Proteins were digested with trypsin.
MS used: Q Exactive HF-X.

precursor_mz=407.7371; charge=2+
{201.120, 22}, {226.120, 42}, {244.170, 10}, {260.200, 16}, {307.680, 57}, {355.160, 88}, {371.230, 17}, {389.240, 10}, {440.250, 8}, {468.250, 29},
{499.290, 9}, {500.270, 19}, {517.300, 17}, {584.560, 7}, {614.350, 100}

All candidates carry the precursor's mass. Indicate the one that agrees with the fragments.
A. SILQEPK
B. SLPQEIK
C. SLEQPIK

Chosen: B (SLPQEIK).

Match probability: 99%
Assigned peaks: 614.35 [y5], 355.16 [internal PQE], 307.68 [y5 2+], 226.12 [internal PQ], 468.25 [internal LPQE], 201.12 [b2], 500.27 [y4-NH3], 517.30 [y4], 371.23 [y3-H2O], 260.20 [y2], 389.24 [y3], 499.29 [y4-H2O]